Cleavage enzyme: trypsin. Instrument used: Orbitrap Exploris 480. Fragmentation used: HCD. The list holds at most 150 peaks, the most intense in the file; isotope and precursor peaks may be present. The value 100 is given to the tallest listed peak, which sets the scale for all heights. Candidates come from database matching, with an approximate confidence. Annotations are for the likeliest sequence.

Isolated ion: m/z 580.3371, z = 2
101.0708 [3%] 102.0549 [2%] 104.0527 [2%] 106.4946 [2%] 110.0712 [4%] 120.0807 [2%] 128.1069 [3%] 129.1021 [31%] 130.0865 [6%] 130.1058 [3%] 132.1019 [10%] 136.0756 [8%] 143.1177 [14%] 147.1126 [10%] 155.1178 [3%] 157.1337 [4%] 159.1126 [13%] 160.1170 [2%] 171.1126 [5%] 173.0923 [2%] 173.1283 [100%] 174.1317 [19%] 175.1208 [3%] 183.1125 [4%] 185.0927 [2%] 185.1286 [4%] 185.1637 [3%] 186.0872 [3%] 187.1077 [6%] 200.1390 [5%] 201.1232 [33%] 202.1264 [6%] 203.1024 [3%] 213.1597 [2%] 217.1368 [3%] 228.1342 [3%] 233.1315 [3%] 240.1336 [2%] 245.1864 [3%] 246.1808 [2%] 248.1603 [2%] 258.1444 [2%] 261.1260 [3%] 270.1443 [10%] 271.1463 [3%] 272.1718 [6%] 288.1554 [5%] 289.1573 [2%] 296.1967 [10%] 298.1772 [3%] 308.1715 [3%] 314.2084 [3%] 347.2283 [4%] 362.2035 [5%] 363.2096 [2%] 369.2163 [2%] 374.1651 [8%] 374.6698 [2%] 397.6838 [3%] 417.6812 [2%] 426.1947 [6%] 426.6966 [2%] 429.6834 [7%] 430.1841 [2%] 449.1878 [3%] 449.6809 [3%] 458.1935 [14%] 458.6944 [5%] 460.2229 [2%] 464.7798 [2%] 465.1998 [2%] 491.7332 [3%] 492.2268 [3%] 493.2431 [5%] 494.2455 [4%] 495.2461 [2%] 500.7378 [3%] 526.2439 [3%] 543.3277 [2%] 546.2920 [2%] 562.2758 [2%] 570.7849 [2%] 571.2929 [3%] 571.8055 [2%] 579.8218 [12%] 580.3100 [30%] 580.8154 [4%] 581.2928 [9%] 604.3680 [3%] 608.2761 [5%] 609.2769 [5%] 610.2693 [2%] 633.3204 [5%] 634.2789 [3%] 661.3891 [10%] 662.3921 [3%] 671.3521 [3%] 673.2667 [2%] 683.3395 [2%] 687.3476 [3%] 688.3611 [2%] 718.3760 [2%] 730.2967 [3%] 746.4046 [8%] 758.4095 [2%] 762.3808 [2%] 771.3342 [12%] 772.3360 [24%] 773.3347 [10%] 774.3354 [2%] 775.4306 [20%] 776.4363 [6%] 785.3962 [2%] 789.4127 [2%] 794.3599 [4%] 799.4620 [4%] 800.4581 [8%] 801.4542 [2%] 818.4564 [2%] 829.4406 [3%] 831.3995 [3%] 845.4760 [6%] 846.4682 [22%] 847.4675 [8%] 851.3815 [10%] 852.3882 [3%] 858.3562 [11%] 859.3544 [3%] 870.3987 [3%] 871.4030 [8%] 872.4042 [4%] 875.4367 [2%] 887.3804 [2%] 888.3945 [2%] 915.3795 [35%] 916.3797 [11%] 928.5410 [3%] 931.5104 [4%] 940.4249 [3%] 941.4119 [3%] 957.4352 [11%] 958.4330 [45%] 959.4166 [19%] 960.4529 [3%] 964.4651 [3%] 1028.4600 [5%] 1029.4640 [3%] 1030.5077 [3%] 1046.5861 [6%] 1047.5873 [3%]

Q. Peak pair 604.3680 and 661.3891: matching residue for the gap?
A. With a residue mass of 57.0215, glycine (G) matches the gap of 57.0211.

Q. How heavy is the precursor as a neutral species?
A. It is 1158.660 Da, since (m/z − 1.00728) × 2 gives that value.

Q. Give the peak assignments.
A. 147.1126: y(1) +K, 246.1808: y(2) +V, 347.2283: y(3) +T, 604.3680: y(6) +GTV, 661.3891: y(7) +G, 775.4306: y(8) +N, 846.4682: y(9) +A, 1046.5861: y(11) +SL, 201.1232: b(2) +LS, 314.2084: b(3) +L, 129.1021: y(1)-H2O, 130.0865: y(1)-NH3, 758.4095: y(8)-NH3, 829.4406: y(9)-NH3, 183.1125: b(2)-H2O, 296.1967: b(3)-H2O, 173.1283: a(2), 240.1336: internal GTV-H2O, 258.1444: internal GTV, 130.1058: y(1)-H2O 13C, 174.1317: a(2) 13C, 202.1264: b(2) 13C, 662.3921: y(7) 13C, 776.4363: y(8) 13C, 847.4675: y(9) 13C, 1047.5873: y(11) 13C

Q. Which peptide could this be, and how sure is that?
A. LSLANGGTVTVK
Posterior probability: 99%
Likely interfering peptide: VAHAM[Oxidation]M[Oxidation]GQGII, 2+, precursor 580.28. Ions: 132.1019: y(1), 171.1126: b(2), 245.1864: y(2), 308.1715: b(3), 526.2439: b(5), 730.2967: b(7), 858.3562: b(8), 915.3795: b(9), 1028.4600: b(10)